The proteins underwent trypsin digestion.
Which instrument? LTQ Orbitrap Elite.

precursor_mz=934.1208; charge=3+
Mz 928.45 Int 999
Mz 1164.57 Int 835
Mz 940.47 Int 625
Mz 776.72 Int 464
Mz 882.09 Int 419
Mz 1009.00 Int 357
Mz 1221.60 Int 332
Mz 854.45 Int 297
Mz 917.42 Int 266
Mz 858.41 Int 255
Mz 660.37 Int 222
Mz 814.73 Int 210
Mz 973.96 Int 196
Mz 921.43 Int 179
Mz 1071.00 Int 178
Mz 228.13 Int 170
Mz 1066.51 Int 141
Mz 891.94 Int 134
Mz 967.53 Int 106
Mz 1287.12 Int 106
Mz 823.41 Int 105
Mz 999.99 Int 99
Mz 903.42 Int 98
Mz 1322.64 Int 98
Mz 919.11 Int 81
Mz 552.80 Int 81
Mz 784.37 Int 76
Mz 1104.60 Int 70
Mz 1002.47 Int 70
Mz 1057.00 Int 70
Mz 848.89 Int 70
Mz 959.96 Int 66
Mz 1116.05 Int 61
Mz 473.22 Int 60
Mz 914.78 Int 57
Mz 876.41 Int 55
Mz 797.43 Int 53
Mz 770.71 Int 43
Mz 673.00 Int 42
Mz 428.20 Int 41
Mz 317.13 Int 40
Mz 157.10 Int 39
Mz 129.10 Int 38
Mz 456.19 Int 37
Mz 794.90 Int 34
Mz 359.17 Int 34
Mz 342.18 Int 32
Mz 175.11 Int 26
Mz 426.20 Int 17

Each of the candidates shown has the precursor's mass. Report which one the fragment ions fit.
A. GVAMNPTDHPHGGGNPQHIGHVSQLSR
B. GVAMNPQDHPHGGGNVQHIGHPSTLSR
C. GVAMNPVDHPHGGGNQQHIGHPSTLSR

Answer: C
Matched b and y ions stand at 9 for A, 20 for B and 28 for C.

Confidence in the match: secure
Identified fragments: 660.37 y6; 797.43 y7; 854.45 y8; 967.53 y9; 1104.60 y10; 552.80 y10 2+; 794.90 y15 2+; 823.41 y16 2+; 891.94 y17 2+; 940.47 y18 2+; 1009.00 y19 2+; 1066.51 y20 2+; 1116.05 y21 2+; 1164.57 y22 2+; 1221.60 y23 2+; 1287.12 y24 2+; 858.41 y24 3+; 1322.64 y25 2+; 882.09 y25 3+; 157.10 b2; 228.13 b3; 359.17 b4; 473.22 b5; 784.37 b8; 921.43 b9; 848.89 b17 2+; 917.42 b18 2+; 973.96 b19 2+; 1002.47 b20 2+; 1071.00 b21 2+; 999.99 y19-H2O 2+; 456.19 b5-NH3; 903.42 b9-H2O; 129.10 a2; 928.45 p-NH3 3+; 317.13 AMN internal; 426.20 NPVD internal